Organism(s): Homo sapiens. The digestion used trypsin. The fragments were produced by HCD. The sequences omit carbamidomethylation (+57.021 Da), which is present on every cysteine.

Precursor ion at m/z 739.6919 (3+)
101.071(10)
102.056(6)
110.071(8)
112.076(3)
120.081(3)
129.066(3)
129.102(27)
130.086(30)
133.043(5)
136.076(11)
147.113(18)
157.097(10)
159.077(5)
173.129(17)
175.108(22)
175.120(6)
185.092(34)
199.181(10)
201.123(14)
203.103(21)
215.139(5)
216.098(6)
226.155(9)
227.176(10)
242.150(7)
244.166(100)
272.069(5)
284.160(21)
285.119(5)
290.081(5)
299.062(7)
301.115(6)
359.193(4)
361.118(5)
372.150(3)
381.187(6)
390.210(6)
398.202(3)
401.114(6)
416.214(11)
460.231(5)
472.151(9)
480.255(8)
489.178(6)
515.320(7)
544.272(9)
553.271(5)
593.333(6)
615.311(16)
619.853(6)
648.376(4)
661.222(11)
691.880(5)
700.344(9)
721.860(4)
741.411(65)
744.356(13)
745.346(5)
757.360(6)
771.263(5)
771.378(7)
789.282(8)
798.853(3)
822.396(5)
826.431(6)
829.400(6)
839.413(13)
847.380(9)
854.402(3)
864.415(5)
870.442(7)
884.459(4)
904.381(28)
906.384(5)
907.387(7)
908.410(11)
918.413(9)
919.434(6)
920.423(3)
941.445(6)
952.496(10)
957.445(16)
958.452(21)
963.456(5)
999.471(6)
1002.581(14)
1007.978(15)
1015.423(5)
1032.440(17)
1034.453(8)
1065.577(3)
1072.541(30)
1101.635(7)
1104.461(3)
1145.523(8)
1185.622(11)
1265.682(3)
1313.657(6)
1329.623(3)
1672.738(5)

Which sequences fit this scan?
TTVYQGHTALLQCEAQGDPK
Estimated probability: 99%

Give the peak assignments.
immonium Q = 101.07, immonium E = 102.06, immonium H = 110.07, y1-H2O = 129.10, y1-NH3 = 130.09, immonium C(cam) = 133.04, immonium Y = 136.08, y1 = 147.11, internal TV-CO = 173.13, a2 = 175.11, b2-H2O = 185.09, internal LL-CO = 199.18, internal TV = 201.12, b2 = 203.10, y2-H2O = 226.16, internal LL = 227.18, internal LQ = 242.15, y2 = 244.17, internal CE-H2O = 272.07, b3-H2O = 284.16, internal CE = 290.08, internal QGD = 301.12, y3 = 359.19, internal CEA = 361.12, internal AQGD = 372.15, y4-H2O = 398.20, y4 = 416.21, internal QCEA = 489.18, y5 = 544.27, y6 = 615.31, y7 = 744.36, y8 = 904.38, b9-H2O = 941.45, y17²⁺ = 958.45, y18-NH3²⁺ = 999.47, y18²⁺ = 1007.98, y9-NH3 = 1015.42, y9 = 1032.44, b10 = 1072.54, y10 = 1145.52, b11 = 1185.62